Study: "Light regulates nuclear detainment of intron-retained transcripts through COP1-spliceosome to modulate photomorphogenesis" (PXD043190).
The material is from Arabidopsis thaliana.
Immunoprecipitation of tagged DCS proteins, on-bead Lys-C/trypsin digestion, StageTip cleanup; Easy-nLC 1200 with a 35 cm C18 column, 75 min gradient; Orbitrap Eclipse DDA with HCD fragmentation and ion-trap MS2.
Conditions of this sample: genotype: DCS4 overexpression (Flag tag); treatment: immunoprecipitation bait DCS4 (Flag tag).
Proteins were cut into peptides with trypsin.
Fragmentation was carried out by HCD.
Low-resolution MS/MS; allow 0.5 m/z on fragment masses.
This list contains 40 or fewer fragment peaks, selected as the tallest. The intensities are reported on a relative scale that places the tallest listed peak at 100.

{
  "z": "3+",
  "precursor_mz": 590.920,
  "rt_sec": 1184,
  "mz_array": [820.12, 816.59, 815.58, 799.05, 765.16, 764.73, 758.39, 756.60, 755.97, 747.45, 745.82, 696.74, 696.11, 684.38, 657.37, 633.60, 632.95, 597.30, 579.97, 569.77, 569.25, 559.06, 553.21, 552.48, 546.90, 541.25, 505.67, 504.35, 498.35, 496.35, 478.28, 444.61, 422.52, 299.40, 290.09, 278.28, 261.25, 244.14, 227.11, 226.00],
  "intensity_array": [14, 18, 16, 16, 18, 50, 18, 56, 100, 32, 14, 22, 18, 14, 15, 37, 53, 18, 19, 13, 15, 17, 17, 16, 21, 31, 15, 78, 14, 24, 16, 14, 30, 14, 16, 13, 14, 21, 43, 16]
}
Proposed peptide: SRDHTVSATHGDMDQN
Chance of being right: 0.99
Calculated mass: 1769.7387 Da | Backbone bonds with an ion: 7 of 15 | Observed mass: 1769.738 Da | Specificity: one end was not made by the enzyme
Fragment ions:
261.25 y2
764.73 y14++
496.35 b4
597.30 b5
299.40 b5++
546.90 b10++
632.95 b12++
422.52 b12+++
755.97 b14++
820.12 b15++
244.14 b2 or y2-NH3
478.28 b9++ or b4-H2O